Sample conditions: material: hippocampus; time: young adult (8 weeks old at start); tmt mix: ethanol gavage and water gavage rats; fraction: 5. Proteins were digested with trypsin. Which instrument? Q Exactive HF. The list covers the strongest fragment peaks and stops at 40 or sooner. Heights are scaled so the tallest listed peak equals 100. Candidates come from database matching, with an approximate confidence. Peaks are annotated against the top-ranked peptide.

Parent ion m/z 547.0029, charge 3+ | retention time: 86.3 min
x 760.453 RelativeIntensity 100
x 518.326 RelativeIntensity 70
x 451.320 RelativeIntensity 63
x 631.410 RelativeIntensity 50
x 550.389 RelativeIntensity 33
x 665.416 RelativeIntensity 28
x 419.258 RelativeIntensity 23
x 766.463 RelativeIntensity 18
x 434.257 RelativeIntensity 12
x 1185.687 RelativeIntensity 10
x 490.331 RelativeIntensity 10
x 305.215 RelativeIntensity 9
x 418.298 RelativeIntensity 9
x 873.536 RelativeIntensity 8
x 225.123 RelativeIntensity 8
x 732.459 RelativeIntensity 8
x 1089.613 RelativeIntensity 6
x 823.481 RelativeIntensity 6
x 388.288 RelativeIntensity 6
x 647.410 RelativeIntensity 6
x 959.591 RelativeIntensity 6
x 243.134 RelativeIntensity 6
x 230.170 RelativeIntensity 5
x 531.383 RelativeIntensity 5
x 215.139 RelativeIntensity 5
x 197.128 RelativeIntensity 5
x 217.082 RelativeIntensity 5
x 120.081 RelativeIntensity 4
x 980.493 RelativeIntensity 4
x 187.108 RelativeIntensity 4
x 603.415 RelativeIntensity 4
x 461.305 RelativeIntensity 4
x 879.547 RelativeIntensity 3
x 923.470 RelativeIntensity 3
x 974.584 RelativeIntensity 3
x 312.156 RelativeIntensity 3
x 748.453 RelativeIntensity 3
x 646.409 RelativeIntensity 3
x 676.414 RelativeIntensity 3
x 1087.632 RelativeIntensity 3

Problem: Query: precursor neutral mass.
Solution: First m/z − 1.00728, then × 3: 1637.987 Da.

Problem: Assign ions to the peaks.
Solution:
* 451.320 = y1
* 550.389 = y2
* 665.416 = y3
* 766.463 = y4
* 879.547 = y5
* 419.258 = b1
* 518.326 = b2
* 631.410 = b3
* 760.453 = b4
* 873.536 = b5
* 974.584 = b6
* 1089.613 = b7
* 647.410 = y3-18
* 748.453 = y4-18
* 490.331 = a2
* 603.415 = a3
* 732.459 = a4
* 197.128 = internal LT-18
* 215.139 = internal LT
* 217.082 = internal TD
* 225.123 = internal LE-18
* 243.134 = internal LE
* 305.215 = intact tag

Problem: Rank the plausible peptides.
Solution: [+304.2071]-NVLELTDVK[+304.2071]
P(correct): 99%

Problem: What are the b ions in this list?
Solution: b1, b2, b3, b4, b5, b6 and b7.

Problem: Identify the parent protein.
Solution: Receptor-type tyrosine-protein phosphatase S (Ptprs, Q64605), residues 283 to 291; number of other genes with the same peptide: 3.

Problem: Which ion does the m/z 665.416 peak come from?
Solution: Identity of m/z 665.416: y3 - the last 3 residues (DVK), charge 1+.

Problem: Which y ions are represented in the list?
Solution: y1, y2, y3, y4 and y5.